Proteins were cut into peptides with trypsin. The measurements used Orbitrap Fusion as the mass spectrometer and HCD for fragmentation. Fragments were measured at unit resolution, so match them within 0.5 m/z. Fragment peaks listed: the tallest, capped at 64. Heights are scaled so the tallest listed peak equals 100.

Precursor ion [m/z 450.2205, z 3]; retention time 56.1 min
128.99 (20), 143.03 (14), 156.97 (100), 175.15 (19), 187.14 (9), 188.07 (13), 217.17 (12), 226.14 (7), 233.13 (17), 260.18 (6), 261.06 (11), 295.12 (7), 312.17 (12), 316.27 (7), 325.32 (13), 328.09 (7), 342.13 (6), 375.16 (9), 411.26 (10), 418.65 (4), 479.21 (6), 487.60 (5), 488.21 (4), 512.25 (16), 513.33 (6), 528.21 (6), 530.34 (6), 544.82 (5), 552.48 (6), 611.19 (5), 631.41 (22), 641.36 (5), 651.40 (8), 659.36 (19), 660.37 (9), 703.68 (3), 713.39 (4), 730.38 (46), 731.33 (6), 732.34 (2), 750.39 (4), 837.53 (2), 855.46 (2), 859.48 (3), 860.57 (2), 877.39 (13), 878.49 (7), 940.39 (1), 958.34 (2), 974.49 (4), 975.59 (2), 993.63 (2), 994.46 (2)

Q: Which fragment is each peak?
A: 156.97 [y2++ or y1-H2O]; 175.15 [y1]; 188.07 [b3++]; 233.13 [a2]; 261.06 [b2]; 295.12 [y2-NH3]; 312.17 [y2]; 375.16 [b3]; 411.26 [y3]; 488.21 [y8++]; 512.25 [y4]; 513.33 [y4 13C]; 544.82 [y9++]; 641.36 [y5-H2O]; 659.36 [y5]; 660.37 [y5 13C]; 713.39 [y6-NH3]; 730.38 [y6]; 731.33 [y6 13C]; 859.48 [y7-H2O]; 877.39 [y7]; 878.49 [y7 13C]; 974.49 [y8]; 975.59 [y8 13C]

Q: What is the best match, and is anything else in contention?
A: MENPFAFTVHR, 99%

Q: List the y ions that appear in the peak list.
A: y1, y2, y3, y4, y5, y6, y7, y8 and y9.

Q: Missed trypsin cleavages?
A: The peptide contains none.

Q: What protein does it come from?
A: Ceramide kinase (Cerk, Q8K4Q7), residues 78 to 88.

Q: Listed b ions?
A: b2 and b3.